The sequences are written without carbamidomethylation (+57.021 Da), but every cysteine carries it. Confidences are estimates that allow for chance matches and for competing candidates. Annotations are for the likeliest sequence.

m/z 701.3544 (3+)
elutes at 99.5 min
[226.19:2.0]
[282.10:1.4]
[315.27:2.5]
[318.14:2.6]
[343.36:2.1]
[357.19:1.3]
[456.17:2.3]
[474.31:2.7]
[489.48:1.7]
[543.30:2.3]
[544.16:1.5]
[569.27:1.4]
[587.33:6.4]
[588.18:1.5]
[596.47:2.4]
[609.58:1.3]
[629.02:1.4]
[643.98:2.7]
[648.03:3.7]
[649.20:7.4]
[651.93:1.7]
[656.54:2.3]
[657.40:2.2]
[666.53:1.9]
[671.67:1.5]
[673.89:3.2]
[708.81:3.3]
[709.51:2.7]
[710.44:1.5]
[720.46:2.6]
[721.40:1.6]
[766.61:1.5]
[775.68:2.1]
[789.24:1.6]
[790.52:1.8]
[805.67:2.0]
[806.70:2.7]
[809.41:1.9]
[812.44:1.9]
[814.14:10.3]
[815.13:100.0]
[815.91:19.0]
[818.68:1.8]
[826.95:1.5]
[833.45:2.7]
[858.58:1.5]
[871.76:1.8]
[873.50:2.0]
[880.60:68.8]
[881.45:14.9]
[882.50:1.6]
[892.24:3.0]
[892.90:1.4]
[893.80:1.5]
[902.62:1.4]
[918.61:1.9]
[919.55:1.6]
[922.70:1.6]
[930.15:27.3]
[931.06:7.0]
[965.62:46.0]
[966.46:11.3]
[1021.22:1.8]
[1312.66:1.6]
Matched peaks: b3-H2O 226.19; a4 315.27; y2 318.14; b4 343.36; b5-H2O 456.17; b5 474.31; y12++ 708.81; y6 720.46; y14++ 815.13; y7 833.45; y15++ 880.60; y16++ 930.15; y17++ 965.62
Proposed sequence: ATAVMPDGQFK[Label:13C(6)15N(2)]DISLSDYK[Label:13C(6)15N(2)] (confidence 0.99)
Modifications: a heavy SILAC label on K11 and a heavy SILAC label on K19; Chemical formula: C80[13C]12H144N18[15N]4O31S; Error: +2.0 ppm; Share of listed intensity explained: 62%; Cleavages seen: 8 of 18; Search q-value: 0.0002; Source protein: Peroxiredoxin-1 (PRDX1, Q06830); Measured neutral mass: 2101.041 Da; Order not shown by the fragments: A1-T2, P6-D7, G8-D12, S14-D17, Y18-K19

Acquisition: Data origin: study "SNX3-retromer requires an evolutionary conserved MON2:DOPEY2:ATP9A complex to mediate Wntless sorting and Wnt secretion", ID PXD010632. The analysed material came from Homo sapiens. The digestion used trypsin. Tandem mass spectra were obtained on LTQ Orbitrap Velos by means of CID fragmentation. Expect fragment mass errors of up to 0.5 m/z.